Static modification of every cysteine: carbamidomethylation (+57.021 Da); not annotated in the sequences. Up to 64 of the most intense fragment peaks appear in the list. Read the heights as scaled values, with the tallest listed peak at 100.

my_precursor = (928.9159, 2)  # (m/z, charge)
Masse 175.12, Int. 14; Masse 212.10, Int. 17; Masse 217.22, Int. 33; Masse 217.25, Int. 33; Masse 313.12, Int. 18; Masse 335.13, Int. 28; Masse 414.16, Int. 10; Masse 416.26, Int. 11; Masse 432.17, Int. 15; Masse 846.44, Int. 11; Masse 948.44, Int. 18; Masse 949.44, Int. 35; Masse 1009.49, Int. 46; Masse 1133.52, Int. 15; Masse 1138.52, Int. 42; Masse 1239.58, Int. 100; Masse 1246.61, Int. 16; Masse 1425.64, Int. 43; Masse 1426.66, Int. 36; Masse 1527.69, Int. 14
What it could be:
- DSQTWTEYNNAMLQR: firm, 99%
Mods: none
Elemental formula: C78H117N23O28S
Monoisotopic mass: 1855.8159 Da
Explained intensity: 46%
Cleavages seen: 6 of 14
Order not fixed by the main ion series: D1-T4, Y8-M12, L13-Q14
Peaks accounted for:
Masse 175.12, Int. 14 [y1]; Masse 212.10, Int. 17 [unknown]; Masse 217.22, Int. 33 [unknown]; Masse 217.25, Int. 33 [unknown]; Masse 313.12, Int. 18 [b3-H2O]; Masse 335.13, Int. 28 [unknown]; Masse 414.16, Int. 10 [b4-H2O]; Masse 416.26, Int. 11 [y3]; Masse 432.17, Int. 15 [b4]; Masse 846.44, Int. 11 [unknown]; Masse 948.44, Int. 18 [unknown]; Masse 949.44, Int. 35 [unknown]; Masse 1009.49, Int. 46 [y8]; Masse 1133.52, Int. 15 [unknown]; Masse 1138.52, Int. 42 [y9]; Masse 1239.58, Int. 100 [y10]; Masse 1246.61, Int. 16 [unknown]; Masse 1425.64, Int. 43 [unknown]; Masse 1426.66, Int. 36 [unknown]; Masse 1527.69, Int. 14 [unknown]

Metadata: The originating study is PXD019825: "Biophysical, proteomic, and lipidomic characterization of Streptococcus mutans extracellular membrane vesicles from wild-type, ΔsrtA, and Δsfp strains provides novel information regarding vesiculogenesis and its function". Sample origin: Streptococcus mutans serotype C. The enzyme used for digestion was trypsin. The instrument was Q Exactive HF.